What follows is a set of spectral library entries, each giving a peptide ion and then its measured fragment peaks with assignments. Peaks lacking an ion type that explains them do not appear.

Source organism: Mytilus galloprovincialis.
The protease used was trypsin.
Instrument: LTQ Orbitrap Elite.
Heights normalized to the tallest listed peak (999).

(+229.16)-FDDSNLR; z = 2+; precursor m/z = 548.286
(175.119 999) <y1>
(607.292 917) <b3>
(230.170 899) <whole tag>
(489.278 784) <y4>
(808.369 581) <b5>
(604.307 500) <y5>
(694.323 348) <b4>
(120.081 336) <imm. F>
(780.373 321) <a5>
(492.266 198) <b2>
(271.177 165) <y2-NH3>
(112.087 147) <imm. R-NH3>
(676.315 143) <b4-H2O>
(719.336 142) <y6>
(288.204 134) <y2>
(377.239 102) <b1>
(317.110 79) <internal DSN>
Estimated probability: 98%

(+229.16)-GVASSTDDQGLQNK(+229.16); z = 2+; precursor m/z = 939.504
(230.170 999) <whole tag>
(962.463 438) <b8>
(287.191 355) <b1>
(386.259 350) <b2>
(358.265 313) <a2>
(490.317 223) <y2>
(847.437 209) <b7>
(1147.542 205) <b10>
(457.297 200) <b3>
(376.275 193) <y1>
(618.376 156) <y3>
(544.328 150) <b4>
(1090.518 128) <b9>
(788.482 98) <y5>
(916.538 95) <y6>
(1388.675 92) <b12>
(1031.567 87) <y7>
(1247.638 74) <y9>
(429.302 74) <a3>
(516.335 70) <a4>
(601.350 62) <y3-NH3>
(259.197 54) <a1>
(1062.519 52) <a9>
(473.292 50) <y2-NH3>
(631.355 49) <b5>
(704.415 40) <a6>
(732.405 35) <b6>
(332.107 35) <internal TDD>
(603.363 34) <a5>
Estimated probability: 99%

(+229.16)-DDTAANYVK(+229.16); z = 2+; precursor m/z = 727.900
(230.170 999) <whole tag>
(817.390 908) <b6>
(460.224 614) <b2>
(632.307 608) <b4>
(376.275 533) <y1>
(980.448 502) <b7>
(703.345 458) <b5>
(561.271 312) <b3>
(789.393 270) <a6>
(345.197 235) <b1>
(475.344 229) <y2>
(638.407 224) <y3>
(136.075 215) <imm. Y>
(604.313 191) <a4>
(1079.517 188) <b8>
(752.451 171) <y4>
(952.456 127) <a7>
(675.352 125) <a5>
(1110.589 114) <y8>
(533.277 104) <a3>
(995.571 102) <y7>
(799.373 98) <b6-H2O>
(823.488 64) <y5>
Estimated probability: 99%

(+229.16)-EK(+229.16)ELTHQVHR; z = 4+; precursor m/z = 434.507
(110.071 999) <imm. H>
(175.119 347) <y1>
(539.305 294) <y4>
(411.246 194) <y3>
(312.178 153) <y2>
(295.151 138) <y2-NH3>
(522.278 132) <y4-NH3>
(230.170 112) <whole tag>
(676.365 106) <y5>
(958.601 93) <b4>
(817.516 80) <a3>
(423.260 57) <b3++>
(158.092 48) <y1-NH3>
(1031.651 46) <a5>
(1041.639 44) <b5-H2O>
(237.135 43) <internal VH>
(101.070 41) <imm. Q>
(777.411 40) <y6>
(845.514 36) <b3>
(102.055 35) <imm. E>
(1059.646 35) <b5>
(487.309 32) <internal K(+229.16)E>
(365.194 32) <internal HQV>
(359.214 32) <b1>
(394.220 31) <y3-NH3>
(266.124 25) <internal HQ>
(331.219 24) <a1>
(930.600 20) <a4>
(521.295 19) <y4-H2O>
(112.086 19) <imm. R-NH3>
Estimated probability: 99%